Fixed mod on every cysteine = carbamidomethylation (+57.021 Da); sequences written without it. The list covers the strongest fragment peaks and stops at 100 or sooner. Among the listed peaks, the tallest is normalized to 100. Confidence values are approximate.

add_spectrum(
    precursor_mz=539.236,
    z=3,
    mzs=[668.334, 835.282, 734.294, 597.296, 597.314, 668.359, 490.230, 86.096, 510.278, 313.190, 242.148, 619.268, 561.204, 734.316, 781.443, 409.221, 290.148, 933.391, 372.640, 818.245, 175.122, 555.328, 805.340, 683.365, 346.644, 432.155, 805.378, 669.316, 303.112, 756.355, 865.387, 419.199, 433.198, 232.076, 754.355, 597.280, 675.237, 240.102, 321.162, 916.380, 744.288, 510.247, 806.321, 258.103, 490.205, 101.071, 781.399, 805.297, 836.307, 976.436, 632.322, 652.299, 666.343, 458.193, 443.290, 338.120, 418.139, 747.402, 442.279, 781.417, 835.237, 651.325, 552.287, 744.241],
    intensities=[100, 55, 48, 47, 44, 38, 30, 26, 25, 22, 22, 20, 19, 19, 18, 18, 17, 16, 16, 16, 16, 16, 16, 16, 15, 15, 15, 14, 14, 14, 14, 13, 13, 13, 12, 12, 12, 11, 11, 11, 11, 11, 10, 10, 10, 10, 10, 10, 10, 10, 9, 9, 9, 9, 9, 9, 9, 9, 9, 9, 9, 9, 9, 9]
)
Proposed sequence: CAAEENCLASTAYR
Certainty: near certain, 99%
Modifications: only the fixed ones
Chemical formula: C64H102N20O25S2
Cleavages seen: 10 of 13
From protein: Protein-lysine 6-oxidase (LOX, P28300)
Protein's organism: Homo sapiens
Precursor neutral mass: 1614.686 Da
Stretches of unproven order: C1-A2, S10-T11, A12-Y13
Matched peaks: 175.122 [y1+] | 409.221 [y3+] | 597.296 [y5+] | 668.334 [y6+] | 781.417 [y7+] | 232.076 [b2+] | 303.112 [b3+] | 432.155 [b4+] | 561.204 [b5+] | 675.237 [b6+] | 835.282 [b7+] | 321.162 [y2-NH3+] | 290.148 [y5-H2O++] | 818.245 [b7-NH3+] | 86.096 [immonium L/I]

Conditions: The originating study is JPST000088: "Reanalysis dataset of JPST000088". Taxonomy: Homo sapiens. Protease for the digest: trypsin. Analysis was carried out on TripleTOF 5600.